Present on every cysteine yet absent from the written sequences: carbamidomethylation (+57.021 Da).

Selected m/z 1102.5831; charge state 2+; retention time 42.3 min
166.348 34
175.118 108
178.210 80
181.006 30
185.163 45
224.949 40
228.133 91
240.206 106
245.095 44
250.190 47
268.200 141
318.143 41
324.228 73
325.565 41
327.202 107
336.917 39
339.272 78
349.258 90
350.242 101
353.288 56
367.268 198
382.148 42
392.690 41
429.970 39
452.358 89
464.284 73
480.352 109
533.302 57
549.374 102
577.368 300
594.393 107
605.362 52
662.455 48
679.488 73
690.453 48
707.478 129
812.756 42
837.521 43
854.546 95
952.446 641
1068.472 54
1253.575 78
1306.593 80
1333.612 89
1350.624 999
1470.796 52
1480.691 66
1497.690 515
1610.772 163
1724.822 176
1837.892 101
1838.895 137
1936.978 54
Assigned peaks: 175.118 -> y1; 533.302 -> y5; 952.446 -> y9; 1253.575 -> y12; 1350.624 -> y13; 1497.690 -> y14; 1610.772 -> y15; 1724.822 -> y16; 1837.892 -> y17; 1936.978 -> y18; 268.200 -> b2; 367.268 -> b3; 480.352 -> b4; 594.393 -> b5; 707.478 -> b6; 854.546 -> b7; 1333.612 -> y13-NH3; 250.190 -> b2-H2O; 349.258 -> b3-H2O; 350.242 -> b3-NH3; 577.368 -> b5-NH3; 690.453 -> b6-NH3; 837.521 -> b7-NH3; 240.206 -> a2; 339.272 -> a3; 452.358 -> a4; 679.488 -> a6; 228.133 -> internal LN; 327.202 -> internal VLN; 1838.895 -> y17 iso1
Proposed peptide: (+26)-KLVLNIFPSVDTGTCATSVR, probability 75%

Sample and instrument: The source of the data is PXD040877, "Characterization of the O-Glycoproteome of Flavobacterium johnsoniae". Material from Flavobacterium johnsoniae UW101 was analysed. Sample details: strain: UW101; material: soluble fraction; extract: SDS-PAGE gel bands, trypsin digest. Peptides were produced with trypsin as the protease. Instrument used: Orbitrap Fusion Lumos.